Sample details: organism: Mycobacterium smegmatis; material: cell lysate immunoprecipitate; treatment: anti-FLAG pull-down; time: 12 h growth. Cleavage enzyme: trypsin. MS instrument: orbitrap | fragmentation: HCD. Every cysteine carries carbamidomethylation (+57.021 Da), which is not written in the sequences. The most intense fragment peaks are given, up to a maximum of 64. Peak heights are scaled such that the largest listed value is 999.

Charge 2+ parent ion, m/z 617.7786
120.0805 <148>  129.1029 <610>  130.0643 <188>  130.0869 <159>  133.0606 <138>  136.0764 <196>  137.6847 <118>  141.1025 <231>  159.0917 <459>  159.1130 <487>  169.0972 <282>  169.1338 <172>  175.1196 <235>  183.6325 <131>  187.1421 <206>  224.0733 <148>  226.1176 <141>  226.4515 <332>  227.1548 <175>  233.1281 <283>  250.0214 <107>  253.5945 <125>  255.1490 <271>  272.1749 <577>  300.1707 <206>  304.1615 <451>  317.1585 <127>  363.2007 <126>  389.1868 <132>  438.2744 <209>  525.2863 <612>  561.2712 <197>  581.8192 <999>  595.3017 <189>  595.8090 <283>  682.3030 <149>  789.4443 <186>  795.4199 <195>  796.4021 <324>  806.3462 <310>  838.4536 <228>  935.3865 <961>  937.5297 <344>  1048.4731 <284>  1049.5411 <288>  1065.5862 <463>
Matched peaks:
159.0917,immonium W
175.1196,y1
272.1749,a2
300.1707,b2
304.1615,y2
806.3462,y7
935.3865,y8
1048.4731,y9
Peptide: WLENMAADER
P(correct): 0.99
Modifications: none
Elemental formula: C52H79N15O18S
Monoisotopic mass: 1233.5448 Da
Precursor mass error: -1.8 ppm
Backbone bonds with an ion: 5 of 9
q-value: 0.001
Observed mass: 1233.543 Da
Order not fixed by the main ion series: N4-D8